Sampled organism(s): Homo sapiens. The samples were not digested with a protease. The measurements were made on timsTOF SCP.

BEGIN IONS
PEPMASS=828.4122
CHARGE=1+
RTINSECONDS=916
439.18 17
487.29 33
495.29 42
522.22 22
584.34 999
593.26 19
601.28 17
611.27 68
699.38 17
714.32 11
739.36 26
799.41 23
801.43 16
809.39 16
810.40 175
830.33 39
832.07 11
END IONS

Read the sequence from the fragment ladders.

Precursor m/z = 828.4122, charge = 1+, neutral mass = 827.405 Da.

For the y series, read from the C-terminus and start from water plus a proton (19.018):
y 487.29: +468.27 = a stretch that the mass alone does not identify
y 584.34: +97.05 = P
y 699.38: +115.04 = D
MH+ minus the last y ion: 129.03 = E

From the N-terminus, the b series, with one proton (1.007) as its origin:
b 439.18: +438.17 = a stretch that the mass alone does not identify
b 611.27: +172.09 = tentatively A + T, order unknown
b 739.36: +128.09 = K
Delta mass, final b ion to full peptide (MH+ minus water): 71.04 = A

Joining the ladders at b 439.18 and y 487.29: 97.05 = P

Result: EDPP<gap 172.09>KA, incomplete where a mass is shown.

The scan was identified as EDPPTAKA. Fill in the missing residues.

Gap 172.09 -> TA (172.085)
Its calculated mass is 827.402 Da, and the precursor gives 827.405.

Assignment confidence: 99%
Fragment assignments: [(487.29, "y5"), (584.34, "y6"), (699.38, "y7"), (439.18, "b4"), (611.27, "b6"), (739.36, "b7"), (522.22, "b5-18"), (593.26, "b6-18"), (810.40, "p-18"), (495.29, "PPTAK internal")]